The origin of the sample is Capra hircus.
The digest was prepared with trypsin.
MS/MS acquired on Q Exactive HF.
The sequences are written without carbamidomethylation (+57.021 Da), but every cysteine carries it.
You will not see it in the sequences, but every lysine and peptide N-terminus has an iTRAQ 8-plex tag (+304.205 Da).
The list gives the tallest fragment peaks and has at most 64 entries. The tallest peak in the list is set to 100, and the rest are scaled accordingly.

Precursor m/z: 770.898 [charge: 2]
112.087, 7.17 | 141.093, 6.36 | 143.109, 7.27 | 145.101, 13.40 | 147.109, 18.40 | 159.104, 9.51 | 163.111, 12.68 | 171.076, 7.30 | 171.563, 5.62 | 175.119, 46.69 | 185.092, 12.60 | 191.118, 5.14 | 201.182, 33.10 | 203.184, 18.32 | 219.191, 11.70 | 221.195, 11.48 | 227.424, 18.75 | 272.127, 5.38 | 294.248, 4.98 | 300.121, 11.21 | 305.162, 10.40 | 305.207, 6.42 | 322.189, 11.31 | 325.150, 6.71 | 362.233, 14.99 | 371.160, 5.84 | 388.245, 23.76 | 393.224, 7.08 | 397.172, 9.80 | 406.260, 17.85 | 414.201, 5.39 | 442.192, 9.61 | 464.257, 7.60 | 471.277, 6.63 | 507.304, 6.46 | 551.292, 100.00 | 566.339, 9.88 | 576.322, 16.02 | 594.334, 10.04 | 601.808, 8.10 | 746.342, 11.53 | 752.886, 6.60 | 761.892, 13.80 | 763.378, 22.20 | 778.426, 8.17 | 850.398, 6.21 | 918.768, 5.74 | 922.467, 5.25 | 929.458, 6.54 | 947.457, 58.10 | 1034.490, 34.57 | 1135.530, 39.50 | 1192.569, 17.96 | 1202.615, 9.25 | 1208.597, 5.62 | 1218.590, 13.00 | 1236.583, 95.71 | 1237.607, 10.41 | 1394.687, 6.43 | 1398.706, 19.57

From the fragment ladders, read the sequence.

Precursor neutral mass is 1539.781 Da (m/z 770.898, charge state 2+).

Start at 19.018 (water plus a proton) and follow the y series from the C-terminus:
y1 175.119: +156.101 = R
y2 322.189: +147.070 = F
y3 393.224: +71.035 = A
y4 464.257: +71.033 = A
y5 551.292: +87.035 = S
y7 763.378: +212.086 = a gap that could be D + P
y8 850.398: +87.020 = S
y9 947.457: +97.059 = P
y10 1034.490: +87.033 = S
y11 1135.530: +101.040 = T
Delta mass, final y ion to intact peptide (MH+): 405.26 = T with the terminal +304.21

For the b series, read from the N-terminus and start from a proton (1.007):
b1 406.260: +405.253 = T with the terminal +304.21
b2 507.304: +101.044 = T
b3 594.334: +87.030 = S
b5 778.426: +184.092 = a gap that could be P + S

Putting the steps together: TTSPS<212.086>SAAFR. This is not a full sequence.

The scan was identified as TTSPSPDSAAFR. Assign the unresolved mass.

The gap of 212.086 is PD, calculated 212.080.
Calculated mass 1539.784 Da; observed 1539.781 Da.

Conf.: firm
Peaks accounted for: 175.119 y1 +R | 322.189 y2 +F | 393.224 y3 +A | 464.257 y4 +A | 551.292 y5 +S | 763.378 y7 +PD | 850.398 y8 +S | 947.457 y9 +P | 1034.490 y10 +S | 1135.530 y11 +T | 406.260 b1 +T | 507.304 b2 +T | 594.334 b3 +S | 778.426 b5 +PS | 305.162 y2-NH3 | 325.150 y6-NH3 2+ | 746.342 y7-NH3 | 929.458 y9-H2O | 576.322 b3-H2O | 566.339 a3 | 761.892 precursor-H2O 2+ | 185.092 int. SP | 300.121 int. SPD | 397.172 int. PSPD | 442.192 int. PDSAA | 112.087 imm(R-NH3)